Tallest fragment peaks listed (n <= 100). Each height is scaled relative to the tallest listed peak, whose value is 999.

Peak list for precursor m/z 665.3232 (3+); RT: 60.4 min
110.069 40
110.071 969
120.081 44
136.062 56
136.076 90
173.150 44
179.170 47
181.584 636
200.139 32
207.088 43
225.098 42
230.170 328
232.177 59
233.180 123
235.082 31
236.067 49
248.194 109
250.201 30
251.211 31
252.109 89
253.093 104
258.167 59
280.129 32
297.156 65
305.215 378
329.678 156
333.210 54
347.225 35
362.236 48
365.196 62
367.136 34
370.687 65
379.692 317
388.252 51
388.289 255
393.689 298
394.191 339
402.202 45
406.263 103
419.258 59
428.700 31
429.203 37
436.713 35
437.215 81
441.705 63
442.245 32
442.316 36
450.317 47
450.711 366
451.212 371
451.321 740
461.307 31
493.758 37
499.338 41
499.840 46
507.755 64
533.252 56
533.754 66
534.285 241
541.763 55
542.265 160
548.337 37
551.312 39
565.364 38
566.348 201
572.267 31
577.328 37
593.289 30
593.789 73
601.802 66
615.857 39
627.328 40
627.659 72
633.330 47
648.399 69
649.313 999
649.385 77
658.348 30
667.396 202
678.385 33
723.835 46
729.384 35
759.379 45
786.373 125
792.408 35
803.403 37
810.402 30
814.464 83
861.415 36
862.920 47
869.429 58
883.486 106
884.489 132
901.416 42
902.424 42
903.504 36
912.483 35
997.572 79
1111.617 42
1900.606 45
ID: (tmtpro)-NDDHNLS(ph)FTDK(tmtpro)
ID confidence: 99%
Other candidates: nothing close
PTMs: a TMTpro tag on the N-terminus, phosphorylation on S7 and a TMTpro tag on K11; Formula: C70[13C]14H131N18[15N]4O31P; Calculated monoisotopic mass: 1992.9439 Da; Precursor mass error: +1.9 ppm; Matched intensity: 51%; Protein: PUB domain-containing protein, putative (PF3D7_0813500, Q8IAX1); Residues: 10-20; Taxon: Plasmodium falciparum; Order not fixed by the main ion series: L6-S7
Fragment annotation: 110.071 immonium H, 120.081 immonium F, 225.098 int(DH-CO), 252.109 int(HN), 253.093 int(DH), 305.215 cleaved tag, 365.196 int(HNL), 367.136 int(DHN), 393.689 b4 2+, 419.258 b1, 441.705 b5-H2O 2+, 442.245 y5-H3PO4 2+, 450.711 b5 2+, 451.212 b5 2+ iso1, 451.321 y1, 534.285 b2, 541.763 b7-H3PO4 2+, 548.337 y2-H2O, 566.348 y2, 649.313 b3, 649.385 y3-H2O, 667.396 y3, 786.373 b4, 814.464 y4, 883.486 y5-H3PO4

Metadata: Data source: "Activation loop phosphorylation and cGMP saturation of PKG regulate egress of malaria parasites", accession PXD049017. The analysed material came from Plasmodium falciparum 3D7. Recorded for this sample: strain: 3D7; material: schizonts; treatment: compound 2 for 2 h then washout for 15 min; extract: phosphopeptides (SMOAC TiO2 and Fe-NTA), high pH reversed-phase fraction; tmt mix: PKG-GFP control, pkg T695A and pkg T695E lines (rapamycin treated), 3 biological x 2 technical replicates; fraction: 4. The peptides result from digestion with trypsin. The peptide ions were fragmented by HCD; the mass spectrometer was Orbitrap Eclipse.